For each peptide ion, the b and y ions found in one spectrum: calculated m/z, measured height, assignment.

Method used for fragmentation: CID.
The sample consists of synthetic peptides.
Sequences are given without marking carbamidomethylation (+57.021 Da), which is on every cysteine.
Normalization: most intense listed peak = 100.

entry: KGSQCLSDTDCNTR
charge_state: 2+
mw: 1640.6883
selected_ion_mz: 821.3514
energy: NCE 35
mz_values: [276.1666,390.2096,401.2143,484.6906,489.2215,546.7349,550.2402,561.2449,621.2479,665.2672,674.3290,683.7717,685.2772,728.7932,734.2956,757.3040,761.3610,766.3148,876.3880,881.3418,968.3738,977.4357,1081.4579,1092.4626,1241.4885,1252.4933,1366.5361,1369.5471,1456.5791,1467.5839,1513.6006]
intensity_values: [2,2,3,2,1,3,86,7,2,15,15,9,2,1,3,11,8,100,72,26,73,3,39,58,30,4,4,3,6,6,22]
annotation: ["y2","y3","b4","y8^2","b9^2","b10^2","y4","b5","y10^2","y5","b6","b12^2","y11^2","y12^2","b13^2","y13^2","b7","y6","b8","y7","y8","b9","y9","b10","y10","b11","b12","y11","y12","b13","y13"]

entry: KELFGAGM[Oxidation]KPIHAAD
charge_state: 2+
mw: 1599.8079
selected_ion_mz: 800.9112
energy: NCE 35
mz_values: [258.1448,276.1190,371.2289,413.1779,478.2369,518.2973,526.2620,542.2662,575.3188,615.8004,623.3148,646.3559,663.3553,672.3425,698.8739,703.3774,734.3925,736.8638,751.4097,850.4128,898.4451,955.4666,978.5077,1026.5037,1075.5604,1083.5251,1188.6445,1230.5936,1325.7035,1343.6776,1472.7202]
intensity_values: [4,1,7,13,1,17,2,3,5,5,26,21,55,22,74,7,100,32,19,7,5,25,25,11,2,30,22,15,2,6,1]
annotation: ["b2","y3","b3","y4","y9^2","b4","y5","y11^2","b5","y12^2","y6","b6","b12^2","y13^2","b13^2","b7","b14^2","y14^2","y7","b8","y8","y9","b9","y10","b10","y11","b11","y12","b12","y13","y14"]

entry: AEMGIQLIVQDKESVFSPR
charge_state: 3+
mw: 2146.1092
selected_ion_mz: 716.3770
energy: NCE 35
mz_values: [332.1275,359.2037,389.1489,475.2587,502.2330,506.2722,532.7722,596.8015,605.3406,630.2916,646.3357,663.8579,692.3726,702.8777,728.3792,743.3756,759.4197,771.8953,821.4152,823.4490,856.4597,879.9911,894.9637,908.5018,938.4797,949.5101,955.5281,974.0220,987.0060,1038.5433,1083.5867]
intensity_values: [2,3,2,3,6,16,4,6,5,5,24,3,10,16,2,4,17,5,12,51,7,13,2,61,2,2,4,100,1,1,1]
annotation: ["b3","y3","b4","y8^2","b5","y4","y9^2","y10^2","y5","b6","y11^2","b12^2","y6","y12^2","b13^2","b7","y13^2","b14^2","y7","y14^2","b8","y15^2","b16^2","y16^2","b17^2","y8","b9","y17^2","b18^2","y18^2","b10"]

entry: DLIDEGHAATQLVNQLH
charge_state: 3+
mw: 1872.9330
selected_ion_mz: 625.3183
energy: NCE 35
mz_values: [229.1183,269.1608,305.6690,342.2024,362.2110,397.2194,426.2403,457.2293,461.7169,476.7642,511.2623,512.2407,547.8013,576.2700,586.2719,610.3307,616.3307,632.8120,643.2933,644.8415,682.3463,709.3628,723.4148,739.3677,766.8762,780.3522,803.3970,823.4183,851.4734,859.9390,922.4265,952.5211,1023.5582,1094.5953,1151.5327,1264.6168]
intensity_values: [12,5,3,9,5,5,7,3,6,13,74,29,3,55,6,71,4,48,2,6,40,6,33,9,49,2,16,100,10,30,13,3,7,2,14,4]
annotation: ["b2","y2","y5^2","b3","y6^2","y3","y7^2","b4","b9^2","y8^2","y4","b10^2","y10^2","b11^2","b5","y5","y11^2","b12^2","b6","y12^2","b13^2","y13^2","y6","b14^2","y14^2","b7","b15^2","y15^2","y7","b16^2","b9","y8","y9","y10","b11","b12"]

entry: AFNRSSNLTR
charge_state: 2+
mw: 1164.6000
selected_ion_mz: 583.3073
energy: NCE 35
mz_values: [175.1190,219.1128,276.1666,333.1557,417.2330,445.7276,474.2545,489.2568,496.2514,503.2936,547.7887,576.2889,590.3256,677.3577,777.3638,833.4588,890.4479,947.5017,991.4955]
intensity_values: [27,18,9,27,18,82,36,82,36,27,9,27,27,100,36,18,82,45,91]
annotation: ["y1","b2","y2","b3","y7^2","b8^2","y8^2","b4","b9^2","y4","y9^2","b5","y5","y6","b7","y7","b8","y8","b9"]

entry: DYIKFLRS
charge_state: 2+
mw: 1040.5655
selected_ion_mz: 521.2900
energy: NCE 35
mz_values: [261.6554,262.1510,279.0975,325.7029,375.2350,382.2449,392.1816,463.7766,468.7687,650.3984,667.3450,763.4825,780.4291]
intensity_values: [4,8,53,16,22,28,11,93,34,100,5,29,3]
annotation: ["y4^2","y2","b2","y5^2","y3","y6^2","b3","y7^2","b7^2","y5","b5","y6","b6"]

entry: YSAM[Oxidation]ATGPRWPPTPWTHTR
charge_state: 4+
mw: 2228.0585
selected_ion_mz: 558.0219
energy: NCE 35
mz_values: [175.1190,207.1164,234.1224,251.1026,257.6403,276.1666,332.5068,364.8577,399.2063,413.2256,426.8841,449.7301,469.1751,476.2213,478.9178,498.2565,511.2687,514.2732,530.2759,540.2123,546.7829,563.9584,569.2609,587.6375,617.7873,636.6493,639.8226,641.2599,660.3283,666.3137,685.6562,689.3390,698.2814,700.3525,716.8375,717.8731,765.3639,766.3995,795.3342,797.4053,845.4341,858.4036,880.9526,898.4530,951.4353,954.4703,977.4568,995.5057]
intensity_values: [7,4,2,13,4,2,6,2,50,11,7,7,6,9,7,9,15,35,54,85,74,4,4,15,11,31,17,11,100,11,6,69,11,19,31,13,6,6,7,22,9,4,15,7,2,7,2,4]
annotation: ["y1","y3^2","y5^3","b2","y4^2","y2","y8^3","y9^3","y6^2","y3","y10^3","y7^2","b4","b9^2","y11^3","y8^2","y12^3","y4","y13^3","b5","y9^2","y14^3","b10^2","y15^3","b11^2","y16^3","y10^2","b6","y17^3","b12^2","b18^3","y18^3","b7","y5","b13^2","y11^2","b14^2","y12^2","b8","y6","y14^2","b15^2","y15^2","y7","b9","y16^2","b17^2","y8"]